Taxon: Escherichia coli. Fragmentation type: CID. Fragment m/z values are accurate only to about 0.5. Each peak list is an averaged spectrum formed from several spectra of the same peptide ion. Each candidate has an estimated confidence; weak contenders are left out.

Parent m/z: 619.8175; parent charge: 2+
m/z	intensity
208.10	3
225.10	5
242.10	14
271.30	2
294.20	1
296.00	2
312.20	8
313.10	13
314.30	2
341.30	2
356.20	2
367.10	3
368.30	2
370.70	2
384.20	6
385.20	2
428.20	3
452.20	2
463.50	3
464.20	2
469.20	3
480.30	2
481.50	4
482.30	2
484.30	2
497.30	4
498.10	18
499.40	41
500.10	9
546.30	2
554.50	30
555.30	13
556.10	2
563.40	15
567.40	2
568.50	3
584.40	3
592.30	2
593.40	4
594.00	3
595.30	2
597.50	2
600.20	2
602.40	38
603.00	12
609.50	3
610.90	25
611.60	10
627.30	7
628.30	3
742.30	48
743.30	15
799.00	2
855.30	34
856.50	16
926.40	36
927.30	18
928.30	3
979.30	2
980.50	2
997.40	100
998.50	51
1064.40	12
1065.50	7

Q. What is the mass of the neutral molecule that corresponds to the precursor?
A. 1237.620 Da = 2 × (m/z − 1.00728).

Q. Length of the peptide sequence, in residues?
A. A total of 10 residues.

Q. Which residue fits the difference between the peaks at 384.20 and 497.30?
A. The step is 113.10; leucine or isoleucine (L/I) has residue mass 113.08 and matches it.

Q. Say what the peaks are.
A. y2 (312.20) | y3 (498.10) | y4 (627.30) | y5 (742.30) | y6 (855.30) | y6++ (428.20) | y7 (926.40) | y8 (997.40) | y8++ (499.40) | y9++ (563.40) | b2 (242.10) | b3 (313.10) | b4 (384.20) | b5 (497.30) | b9 (1064.40) | b2-NH3 (225.10) | b4-NH3 (367.10) | a5 (469.20) | precursor-H2O++ (610.90) | precursor-NH3++ (611.60) | b4 13C (385.20) | y4 13C (628.30) | y5 13C (743.30) | y8 13C (998.50) | b9 13C (1065.50)

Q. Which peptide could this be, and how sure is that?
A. {"IQAALDEWHR": "99%"}

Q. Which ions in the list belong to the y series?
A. y2, y3, y4, y5, y6, y7, y8 and y9.

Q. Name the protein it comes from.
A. Malate synthase G (glcB, P37330), residues 60 to 69.